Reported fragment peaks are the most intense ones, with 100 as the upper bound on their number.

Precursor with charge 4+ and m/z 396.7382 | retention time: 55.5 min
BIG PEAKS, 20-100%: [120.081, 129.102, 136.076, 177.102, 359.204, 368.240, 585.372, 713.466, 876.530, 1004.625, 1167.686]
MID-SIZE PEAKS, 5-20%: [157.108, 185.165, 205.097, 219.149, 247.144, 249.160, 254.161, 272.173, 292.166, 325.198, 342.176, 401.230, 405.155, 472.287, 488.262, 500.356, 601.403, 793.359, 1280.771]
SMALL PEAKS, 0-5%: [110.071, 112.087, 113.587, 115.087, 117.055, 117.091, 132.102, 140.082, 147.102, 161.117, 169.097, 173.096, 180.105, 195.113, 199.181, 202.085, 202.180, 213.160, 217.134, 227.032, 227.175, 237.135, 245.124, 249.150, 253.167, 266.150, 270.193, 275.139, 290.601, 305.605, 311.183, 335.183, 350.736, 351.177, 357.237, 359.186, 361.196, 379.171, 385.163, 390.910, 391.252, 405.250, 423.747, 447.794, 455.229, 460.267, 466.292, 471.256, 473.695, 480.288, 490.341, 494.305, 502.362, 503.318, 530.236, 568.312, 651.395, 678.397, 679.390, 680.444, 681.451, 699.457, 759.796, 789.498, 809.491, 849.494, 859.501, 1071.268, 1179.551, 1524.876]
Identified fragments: 359.204 = y3; 180.105 = y3(2+); 472.287 = y4; 585.372 = y5; 713.466 = y6; 357.237 = y6(2+); 876.530 = y7; 1004.625 = y8; 1167.686 = y9; 1280.771 = y10; 205.097 = b2; 245.124 = y2-NH3; 342.176 = y3-NH3; 859.501 = y7-NH3; 494.305 = y8-NH3(2+); 177.102 = a2; 185.165 = internal VL-CO; 199.181 = internal LL-CO; 213.160 = internal VL; 219.149 = internal FV-CO; 227.175 = internal LL; 247.144 = internal FV; 254.161 = internal PR; 292.166 = internal YK; 405.250 = internal LYK; 455.229 = internal YKY; 568.312 = internal LYKY; 112.087 = imm. R-NH3; 120.081 = imm. F; 136.076 = imm. Y
Proposed peptide: GFVLYKYKLLPRS (confidence 0.99)
Mods: none; Formula: C78H122N18O17; Calculated monoisotopic mass: 1582.9235 Da; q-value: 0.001; Taxon: Homo sapiens; Precursor neutral mass: 1582.924 Da; Order not shown by the fragments: G1-F2, P11-S13

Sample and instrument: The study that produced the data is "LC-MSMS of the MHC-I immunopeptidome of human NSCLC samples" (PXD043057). In terms of species, the sample is from Homo sapiens. Conditions of this sample: material: lung tumor tissue; clinical group: non-small cell lung carcinoma; extract: MHC class I immunoprecipitation (W6/32), eluted peptides. The peptides under study were measured in the absence of a protease digestion step. Acquired on orbitrap.